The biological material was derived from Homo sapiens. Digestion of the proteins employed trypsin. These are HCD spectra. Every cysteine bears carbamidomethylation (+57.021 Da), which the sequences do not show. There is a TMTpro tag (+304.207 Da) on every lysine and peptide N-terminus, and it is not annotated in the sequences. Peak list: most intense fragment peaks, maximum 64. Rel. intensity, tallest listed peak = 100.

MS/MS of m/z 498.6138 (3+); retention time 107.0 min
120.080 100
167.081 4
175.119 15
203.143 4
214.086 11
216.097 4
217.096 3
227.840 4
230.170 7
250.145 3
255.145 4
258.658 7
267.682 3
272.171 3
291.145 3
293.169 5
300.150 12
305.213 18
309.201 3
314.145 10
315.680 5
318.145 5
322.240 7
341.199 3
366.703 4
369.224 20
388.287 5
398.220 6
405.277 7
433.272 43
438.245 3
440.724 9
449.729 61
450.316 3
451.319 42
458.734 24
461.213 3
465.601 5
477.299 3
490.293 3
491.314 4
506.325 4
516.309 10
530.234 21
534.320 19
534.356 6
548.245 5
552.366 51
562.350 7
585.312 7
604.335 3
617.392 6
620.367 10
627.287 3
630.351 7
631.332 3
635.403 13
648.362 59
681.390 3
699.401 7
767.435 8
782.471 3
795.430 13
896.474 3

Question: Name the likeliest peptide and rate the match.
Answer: QTNFM(+15.99)TK (confidence 0.99)

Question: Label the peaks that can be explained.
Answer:
imm. F: 120.080
TN internal: 216.097
y2-H2O^2+: 267.682
tag ion: 305.213
y3-H2O^2+: 341.199
a1: 405.277
b1: 433.272
y1: 451.319
a2: 506.325
b2-H2O: 516.309
b2: 534.320
y2-H2O: 534.356
y2: 552.366
a3: 620.367
b3-H2O: 630.351
b3-NH3: 631.332
y3-CH4SO: 635.403
b3: 648.362
y3-H2O: 681.390
y3: 699.401
a4: 767.435
y4-CH4SO: 782.471
b4: 795.430

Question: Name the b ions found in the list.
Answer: b1, b2, b3 and b4.

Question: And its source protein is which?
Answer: Tyrosine--tRNA ligase, cytoplasmic (YARS1, P54577), residues 507 to 513.